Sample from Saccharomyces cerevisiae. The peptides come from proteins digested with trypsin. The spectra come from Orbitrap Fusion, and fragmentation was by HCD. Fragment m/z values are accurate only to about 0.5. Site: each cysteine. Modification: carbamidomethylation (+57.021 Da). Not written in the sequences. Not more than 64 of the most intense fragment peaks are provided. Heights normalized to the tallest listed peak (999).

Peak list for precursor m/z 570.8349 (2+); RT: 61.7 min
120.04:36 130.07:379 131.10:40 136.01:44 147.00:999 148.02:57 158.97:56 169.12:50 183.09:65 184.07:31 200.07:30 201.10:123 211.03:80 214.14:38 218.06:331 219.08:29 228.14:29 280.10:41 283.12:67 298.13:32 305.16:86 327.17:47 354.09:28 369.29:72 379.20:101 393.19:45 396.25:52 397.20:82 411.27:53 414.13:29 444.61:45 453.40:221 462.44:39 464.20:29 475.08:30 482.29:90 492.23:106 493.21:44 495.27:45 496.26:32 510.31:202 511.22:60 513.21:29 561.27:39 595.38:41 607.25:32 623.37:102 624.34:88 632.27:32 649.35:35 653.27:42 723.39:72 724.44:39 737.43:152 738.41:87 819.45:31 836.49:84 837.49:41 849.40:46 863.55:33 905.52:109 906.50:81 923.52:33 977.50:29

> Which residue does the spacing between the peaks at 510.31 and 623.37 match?
The residue mass of leucine or isoleucine (L/I) is 113.08, which matches the gap of 113.06.

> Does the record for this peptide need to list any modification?
No.

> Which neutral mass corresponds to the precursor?
By the relation M = (m/z − 1.00728) × 2, M is 1139.655 Da.

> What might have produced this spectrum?
LPLSVINVSAQ - very strong, 99%

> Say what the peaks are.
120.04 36 ?
130.07 379 y1-NH3
131.10 40 ?
136.01 44 ?
147.00 999 y1
148.02 57 ?
158.97 56 ?
169.12 50 ?
183.09 65 a2
184.07 31 ?
200.07 30 y2-H2O
201.10 123 y2-NH3
211.03 80 b2
214.14 38 ?
218.06 331 y2
219.08 29 ?
228.14 29 ?
280.10 41 ?
283.12 67 ?
298.13 32 ?
305.16 86 y3
327.17 47 ?
354.09 28 ?
369.29 72 ?
379.20 101 ?
393.19 45 b4-H2O
396.25 52 ?
397.20 82 ?
411.27 53 b4
414.13 29 ?
444.61 45 ?
453.40 221 ?
462.44 39 ?
464.20 29 ?
475.08 30 ?
482.29 90 a5
492.23 106 b5-H2O
493.21 44 b5-H2O M+1
495.27 45 ?
496.26 32 ?
510.31 202 b5
511.22 60 b5 M+1
513.21 29 ?
561.27 39 ?
595.38 41 a6
607.25 32 ?
623.37 102 b6
624.34 88 ?
632.27 32 ?
649.35 35 ?
653.27 42 ?
723.39 72 ?
724.44 39 ?
737.43 152 b7
738.41 87 b7 M+1
819.45 31 b8-NH3
836.49 84 b8
837.49 41 b8 M+1
849.40 46 ?
863.55 33 ?
905.52 109 b9-H2O
906.50 81 ?
923.52 33 b9
977.50 29 b10-NH3

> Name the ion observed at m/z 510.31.
Identity of m/z 510.31: b5 - the first 5 residues (LPLSV), charge 1+.

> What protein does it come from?
Small ribosomal subunit protein eS17B (RPS17B, P14127), residues 117 to 127; it is shared, with other genes numbering 1.